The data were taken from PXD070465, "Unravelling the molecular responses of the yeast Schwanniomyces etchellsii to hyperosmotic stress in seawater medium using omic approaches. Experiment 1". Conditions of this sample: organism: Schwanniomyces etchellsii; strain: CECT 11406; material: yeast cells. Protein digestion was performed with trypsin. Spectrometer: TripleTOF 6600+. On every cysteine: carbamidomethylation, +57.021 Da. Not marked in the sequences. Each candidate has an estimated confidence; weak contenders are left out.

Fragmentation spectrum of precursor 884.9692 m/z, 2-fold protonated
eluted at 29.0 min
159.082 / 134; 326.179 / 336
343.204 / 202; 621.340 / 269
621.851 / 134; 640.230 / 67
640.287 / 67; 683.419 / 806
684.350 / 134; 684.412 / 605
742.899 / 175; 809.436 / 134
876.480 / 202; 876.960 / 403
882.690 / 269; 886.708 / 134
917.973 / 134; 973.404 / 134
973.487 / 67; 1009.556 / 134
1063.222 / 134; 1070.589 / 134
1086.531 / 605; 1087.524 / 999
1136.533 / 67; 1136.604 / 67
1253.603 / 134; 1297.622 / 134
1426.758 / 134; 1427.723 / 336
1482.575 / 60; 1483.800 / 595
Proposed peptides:
  IGDIERWTDNLLPAR (good)
PTMs: none
Chemical formula: C78H125N23O24
Intensity explained: 37%
Backbone bonds with an ion: 4 of 14
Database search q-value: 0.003
Measured neutral mass: 1767.924 Da
What each peak is:
* 343.204 = y3
* 683.419 = y6
* 621.340 = y10++
* 1483.800 = y12
* 1086.531 = b9
* 1426.758 = b12
* 326.179 = y3-NH3